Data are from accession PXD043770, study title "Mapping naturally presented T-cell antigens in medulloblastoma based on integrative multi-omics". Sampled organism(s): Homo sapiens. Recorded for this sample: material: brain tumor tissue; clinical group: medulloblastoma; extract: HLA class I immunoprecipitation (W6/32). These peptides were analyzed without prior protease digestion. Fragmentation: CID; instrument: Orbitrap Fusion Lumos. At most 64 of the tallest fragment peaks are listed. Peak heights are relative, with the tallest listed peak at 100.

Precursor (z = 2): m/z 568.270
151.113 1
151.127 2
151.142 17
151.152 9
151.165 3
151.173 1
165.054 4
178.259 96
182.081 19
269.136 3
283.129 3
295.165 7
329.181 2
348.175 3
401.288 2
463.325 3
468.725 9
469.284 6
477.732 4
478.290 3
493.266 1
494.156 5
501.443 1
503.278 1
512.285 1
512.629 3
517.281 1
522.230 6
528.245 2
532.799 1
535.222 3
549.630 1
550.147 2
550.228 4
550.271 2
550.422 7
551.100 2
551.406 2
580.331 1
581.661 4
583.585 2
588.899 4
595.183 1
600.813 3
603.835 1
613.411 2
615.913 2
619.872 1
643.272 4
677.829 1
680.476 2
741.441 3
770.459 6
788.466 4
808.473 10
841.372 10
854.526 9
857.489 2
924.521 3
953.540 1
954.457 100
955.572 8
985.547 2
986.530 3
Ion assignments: 182.081 (y1); 295.165 (y2); 493.266 (y4); 528.245 (b5); 643.272 (b6); 841.372 (b8); 954.457 (b9)
Call: APFPDDPTLY
Probability: 90%
Chemical formula: C54H74N10O17; Theoretical neutral mass: 1134.5233 Da; Share of listed intensity explained: 33%; Organism: Homo sapiens; Precursor neutral mass: 1134.525 Da; Residues whose order the peaks leave open: A1-D5, P7-T8